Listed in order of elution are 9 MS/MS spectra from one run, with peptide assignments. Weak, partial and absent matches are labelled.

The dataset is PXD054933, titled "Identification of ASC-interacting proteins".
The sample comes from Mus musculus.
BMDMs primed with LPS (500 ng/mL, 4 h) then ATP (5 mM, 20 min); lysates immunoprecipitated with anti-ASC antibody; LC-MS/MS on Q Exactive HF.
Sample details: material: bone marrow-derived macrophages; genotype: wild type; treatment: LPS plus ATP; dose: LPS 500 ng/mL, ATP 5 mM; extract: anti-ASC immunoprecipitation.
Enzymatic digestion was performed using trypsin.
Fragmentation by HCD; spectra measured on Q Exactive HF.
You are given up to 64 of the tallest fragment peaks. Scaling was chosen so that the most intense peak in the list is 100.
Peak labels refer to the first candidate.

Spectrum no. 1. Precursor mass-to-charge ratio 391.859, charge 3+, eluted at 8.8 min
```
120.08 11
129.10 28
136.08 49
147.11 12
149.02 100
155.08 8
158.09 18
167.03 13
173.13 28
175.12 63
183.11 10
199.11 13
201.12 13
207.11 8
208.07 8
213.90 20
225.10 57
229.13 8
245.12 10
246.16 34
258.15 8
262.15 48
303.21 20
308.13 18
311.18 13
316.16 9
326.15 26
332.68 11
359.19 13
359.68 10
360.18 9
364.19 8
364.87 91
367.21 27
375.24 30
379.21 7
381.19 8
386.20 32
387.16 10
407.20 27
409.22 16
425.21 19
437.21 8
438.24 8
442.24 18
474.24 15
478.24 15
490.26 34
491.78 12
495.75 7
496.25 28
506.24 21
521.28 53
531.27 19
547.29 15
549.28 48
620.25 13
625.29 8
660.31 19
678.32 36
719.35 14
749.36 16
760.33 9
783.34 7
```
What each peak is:
175.12 → y1
225.10 → b2
136.08 → immonium Y
549.28 → y5
678.32 → y6
246.16 → y2
496.25 → b5
407.20 → b4-H2O
326.15 → b3
531.27 → y5-H2O
425.21 → b4
660.31 → y6-H2O
308.13 → b3-H2O
158.09 → y1-NH3
409.22 → y3
749.36 → y7
478.24 → y4
625.29 → b6
229.13 → y2-NH3
Candidates, best first:
* SHTVAEAS(-h2o)YAR (90%)
Modifications: dehydration on S8
Elemental formula: C50H76N16O17
Share of listed intensity explained: 38%
Precursor neutral mass: 1172.555 Da

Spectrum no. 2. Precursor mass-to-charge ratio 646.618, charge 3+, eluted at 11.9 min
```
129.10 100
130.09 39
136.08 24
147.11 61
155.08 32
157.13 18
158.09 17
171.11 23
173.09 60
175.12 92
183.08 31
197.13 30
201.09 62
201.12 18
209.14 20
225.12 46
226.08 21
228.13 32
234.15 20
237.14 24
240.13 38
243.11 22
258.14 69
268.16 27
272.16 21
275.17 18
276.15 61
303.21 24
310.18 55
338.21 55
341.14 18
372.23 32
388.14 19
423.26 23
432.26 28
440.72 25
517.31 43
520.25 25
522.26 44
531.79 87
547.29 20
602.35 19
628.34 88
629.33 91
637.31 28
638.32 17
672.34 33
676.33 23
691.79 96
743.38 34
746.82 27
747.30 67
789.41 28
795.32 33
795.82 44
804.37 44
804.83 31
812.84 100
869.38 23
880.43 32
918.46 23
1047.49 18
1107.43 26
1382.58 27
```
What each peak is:
129.10 → y1-H2O
812.84 → y13++
691.79 → y11++
258.14 → y2-H2O
747.30 → y12-NH3++
201.09 → b2
276.15 → y2
147.11 → y1
173.09 → a2
130.09 → y1-NH3
183.08 → b2-H2O
789.41 → y6
1382.58 → y11
746.82 → y12-H2O++
918.46 → y7
869.38 → y14++
676.33 → y5
547.29 → y4
1047.49 → y8
Candidates, best first:
* EAINQGM(diox)DEELERDEK (85%)
Modifications: dioxidation on M7
Elemental formula: C76H124N22O35S
Share of listed intensity explained: 38%
Precursor neutral mass: 1936.832 Da

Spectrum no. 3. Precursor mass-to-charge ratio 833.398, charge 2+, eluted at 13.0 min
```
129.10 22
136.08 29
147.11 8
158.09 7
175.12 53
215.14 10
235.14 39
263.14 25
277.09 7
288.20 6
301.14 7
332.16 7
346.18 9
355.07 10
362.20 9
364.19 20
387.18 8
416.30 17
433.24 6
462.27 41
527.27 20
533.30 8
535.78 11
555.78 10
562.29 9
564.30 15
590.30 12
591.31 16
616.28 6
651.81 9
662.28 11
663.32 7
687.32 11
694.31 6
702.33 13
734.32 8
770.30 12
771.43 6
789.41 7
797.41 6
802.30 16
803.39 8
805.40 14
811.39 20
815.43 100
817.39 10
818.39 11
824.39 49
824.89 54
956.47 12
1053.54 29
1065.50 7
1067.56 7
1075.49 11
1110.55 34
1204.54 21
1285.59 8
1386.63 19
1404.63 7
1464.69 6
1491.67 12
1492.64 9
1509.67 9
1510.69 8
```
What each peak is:
824.89 → precursor-NH3++
175.12 → y1
824.39 → precursor-H2O++
462.27 → y4
235.14 → a2
1110.55 → y10-NH3
136.08 → immonium Y
1053.54 → y9-NH3
263.14 → b2
1204.54 → b10
527.27 → y9-NH3++
364.19 → a3
1386.63 → b12-H2O
591.31 → y5
564.30 → y10++
702.33 → y12++
1491.67 → b13
956.47 → y8-NH3
1075.49 → b9
535.78 → y9++
555.78 → y10-NH3++
1404.63 → b12
158.09 → y1-NH3
277.09 → int T(fo)M(ox)
332.16 → y3-NH3
694.31 → b12-NH3++
Candidates, best first:
* VYT(fo)M(ox)GPPREELSSR (55%)
Precursor neutral mass: 1664.781 Da

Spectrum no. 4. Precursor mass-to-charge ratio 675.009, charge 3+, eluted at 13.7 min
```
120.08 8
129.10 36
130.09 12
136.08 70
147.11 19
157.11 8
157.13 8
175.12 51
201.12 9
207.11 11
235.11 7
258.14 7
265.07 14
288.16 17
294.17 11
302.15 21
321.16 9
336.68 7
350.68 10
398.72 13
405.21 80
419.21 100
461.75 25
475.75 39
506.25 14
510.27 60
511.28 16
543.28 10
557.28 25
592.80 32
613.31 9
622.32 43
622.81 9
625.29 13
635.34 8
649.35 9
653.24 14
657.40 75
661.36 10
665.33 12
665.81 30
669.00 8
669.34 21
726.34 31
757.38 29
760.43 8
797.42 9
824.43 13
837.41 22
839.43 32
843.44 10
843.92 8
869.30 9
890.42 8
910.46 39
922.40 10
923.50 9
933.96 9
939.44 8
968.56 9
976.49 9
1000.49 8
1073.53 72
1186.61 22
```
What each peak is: -
Candidates, best first: no confident match
Precursor neutral mass: 2022.005 Da

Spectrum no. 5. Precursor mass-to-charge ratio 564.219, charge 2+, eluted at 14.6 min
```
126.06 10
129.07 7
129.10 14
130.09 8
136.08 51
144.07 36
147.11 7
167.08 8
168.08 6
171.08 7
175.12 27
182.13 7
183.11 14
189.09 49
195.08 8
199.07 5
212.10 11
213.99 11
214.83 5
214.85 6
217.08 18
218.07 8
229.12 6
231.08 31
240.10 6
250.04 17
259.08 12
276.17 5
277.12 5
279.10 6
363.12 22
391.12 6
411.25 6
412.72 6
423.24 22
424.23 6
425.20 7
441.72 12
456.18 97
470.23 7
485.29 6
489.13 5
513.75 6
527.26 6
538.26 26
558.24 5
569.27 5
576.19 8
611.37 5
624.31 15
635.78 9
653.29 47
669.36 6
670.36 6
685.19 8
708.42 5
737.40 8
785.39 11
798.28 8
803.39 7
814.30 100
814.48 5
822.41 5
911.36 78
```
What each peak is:
814.30 → y6
456.18 → y7++
911.36 → y7
189.09 → a2
653.29 → y5
231.08 → int PC[+58.0055]-CO
175.12 → y1
538.26 → y4
423.24 → y3
217.08 → b2
259.08 → int PC[+58.0055]
199.07 → b2-H2O
276.17 → y2
489.13 → int PC[+58.0055]DD
Candidates, best first:
* DTPC[+58.0055]DDFTR (90%)
Precursor neutral mass: 1126.423 Da

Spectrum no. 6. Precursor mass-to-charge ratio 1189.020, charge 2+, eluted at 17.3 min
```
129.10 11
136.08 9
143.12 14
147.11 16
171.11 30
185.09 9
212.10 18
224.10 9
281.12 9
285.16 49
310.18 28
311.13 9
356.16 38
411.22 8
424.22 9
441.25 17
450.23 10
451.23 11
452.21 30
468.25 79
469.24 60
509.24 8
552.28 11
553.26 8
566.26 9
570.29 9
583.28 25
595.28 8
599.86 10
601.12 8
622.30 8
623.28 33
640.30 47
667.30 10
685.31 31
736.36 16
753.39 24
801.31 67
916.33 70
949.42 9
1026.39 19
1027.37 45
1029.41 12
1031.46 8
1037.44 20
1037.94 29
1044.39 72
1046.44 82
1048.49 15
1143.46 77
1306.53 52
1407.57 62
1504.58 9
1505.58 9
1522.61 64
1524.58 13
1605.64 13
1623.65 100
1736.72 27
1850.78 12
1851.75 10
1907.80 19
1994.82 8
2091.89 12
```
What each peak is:
1623.65 → y14
1046.44 → y19++
468.25 → y4
1143.46 → y10
1044.39 → y9
916.33 → y8
801.31 → y7
1522.61 → y13
1407.57 → y12
469.24 → b5
1306.53 → y11
285.16 → b3
640.30 → b7
1027.37 → y9-NH3
356.16 → int NPSG
623.28 → b7-NH3
452.21 → b5-NH3
171.11 → b2
1037.94 → y19-NH3++
310.18 → y2
583.28 → y5
753.39 → b8
1037.44 → y19-H2O++
1026.39 → y9-H2O
1907.80 → y17
212.10 → int NP
441.25 → a5
147.11 → y1
736.36 → b8-NH3
143.12 → a2
1605.64 → y14-H2O
1850.78 → y16
2091.89 → y19
451.23 → b5-H2O
129.10 → y1-H2O
450.23 → y4-H2O
185.09 → int PS
1505.58 → y13-NH3
136.08 → immonium Y
570.29 → int PSGNLT
1504.58 → y13-H2O
509.24 → b6-NH3
411.22 → y3
622.30 → b7-H2O
1994.82 → y18
Candidates, best first:
* VANPSGNLTDTYVQDC[+58.0055]GDGTYK selected as M+1 (90%)
Precursor neutral mass: 2376.025 Da (M+1 peak)

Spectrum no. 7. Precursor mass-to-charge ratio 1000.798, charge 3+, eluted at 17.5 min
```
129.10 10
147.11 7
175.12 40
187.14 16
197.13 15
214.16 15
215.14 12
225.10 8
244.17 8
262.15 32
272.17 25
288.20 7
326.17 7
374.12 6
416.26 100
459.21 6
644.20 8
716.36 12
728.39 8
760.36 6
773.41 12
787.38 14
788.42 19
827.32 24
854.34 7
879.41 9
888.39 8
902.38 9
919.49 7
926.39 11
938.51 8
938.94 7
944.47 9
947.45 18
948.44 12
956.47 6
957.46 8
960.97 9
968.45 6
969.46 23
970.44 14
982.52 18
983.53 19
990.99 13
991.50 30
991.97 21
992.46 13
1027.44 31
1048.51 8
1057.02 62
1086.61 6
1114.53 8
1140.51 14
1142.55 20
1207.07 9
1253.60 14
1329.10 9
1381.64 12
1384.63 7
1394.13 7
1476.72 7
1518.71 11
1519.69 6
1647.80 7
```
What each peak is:
1057.02 → y18++
175.12 → y1
262.15 → y2
1027.44 → y9
827.32 → y7
1142.55 → y20++
187.14 → a2
197.13 → b2-H2O
1140.51 → y10
1253.60 → y11
215.14 → b2
1518.71 → y13
926.39 → y8
1329.10 → y23++
879.41 → y15-NH3++
944.47 → y16++
1207.07 → y21++
1048.51 → y18-NH3++
1384.63 → y24-H2O++
326.17 → b3-H2O
459.21 → b4
374.12 → int EDE
Candidates, best first:
* LTEDEEGNPQLQQHQLITVTM(ox)S(fo)SDSR (30%)
* LTEDEEGNPQLQQHQLITVTM(ox)SS(fo)DSR (30%)
* LTEDEEGNPQLQQHQLITVT(fo)M(ox)SSDSR (25%)
Precursor neutral mass: 2999.372 Da

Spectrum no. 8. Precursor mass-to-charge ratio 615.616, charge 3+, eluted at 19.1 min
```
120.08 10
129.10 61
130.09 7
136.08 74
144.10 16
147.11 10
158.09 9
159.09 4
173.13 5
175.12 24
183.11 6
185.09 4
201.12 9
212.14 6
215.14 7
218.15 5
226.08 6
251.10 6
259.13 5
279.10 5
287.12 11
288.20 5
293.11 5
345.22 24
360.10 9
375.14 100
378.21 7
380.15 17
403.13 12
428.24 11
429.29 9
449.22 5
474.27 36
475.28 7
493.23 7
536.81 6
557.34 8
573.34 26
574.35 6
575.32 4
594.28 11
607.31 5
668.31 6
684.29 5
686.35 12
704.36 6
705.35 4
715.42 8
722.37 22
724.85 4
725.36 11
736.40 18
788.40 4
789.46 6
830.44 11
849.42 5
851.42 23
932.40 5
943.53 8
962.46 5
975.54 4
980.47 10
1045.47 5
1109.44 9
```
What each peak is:
136.08 → immonium Y
474.27 → y4
573.34 → y5
175.12 → y1
345.22 → y3
851.42 → y7
736.40 → y6
980.47 → y8
158.09 → y1-NH3
1109.44 → b9
684.29 → b6-H2O
962.46 → y8-H2O
288.20 → y2
Candidates, best first:
* NK(cm)DQGTYEDYVEGLR (70%)
Precursor neutral mass: 1843.826 Da

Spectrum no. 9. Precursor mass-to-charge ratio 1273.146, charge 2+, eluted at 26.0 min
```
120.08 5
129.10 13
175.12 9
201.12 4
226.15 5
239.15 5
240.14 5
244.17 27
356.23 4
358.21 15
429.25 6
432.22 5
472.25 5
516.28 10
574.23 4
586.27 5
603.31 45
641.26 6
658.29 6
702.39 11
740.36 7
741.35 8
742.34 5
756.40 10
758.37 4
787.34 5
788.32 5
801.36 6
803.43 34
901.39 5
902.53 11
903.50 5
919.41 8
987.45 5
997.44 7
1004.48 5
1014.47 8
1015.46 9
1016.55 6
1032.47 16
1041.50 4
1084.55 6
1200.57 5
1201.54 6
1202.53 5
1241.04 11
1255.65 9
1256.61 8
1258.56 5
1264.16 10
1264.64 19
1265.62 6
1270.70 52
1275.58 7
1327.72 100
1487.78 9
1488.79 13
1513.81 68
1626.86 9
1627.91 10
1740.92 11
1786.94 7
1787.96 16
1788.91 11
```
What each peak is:
1264.64 → precursor-NH3++
1787.96 → y16
358.21 → y3
129.10 → y1-H2O
1488.79 → y13
756.40 → y7
1264.16 → precursor-H2O++
741.35 → b7-NH3
740.36 → b7-H2O
1016.55 → y9
472.25 → y4
240.14 → b2-NH3
239.15 → b2-H2O
120.08 → immonium F
758.37 → b7
356.23 → b3
Candidates, best first:
* QKVEGSEPTTPFN(deam)LFIGNLNPNK (75%)
* QKVEGSEPTTPFN(deam)LFIGNLNNPK (5%)
Precursor neutral mass: 2544.277 Da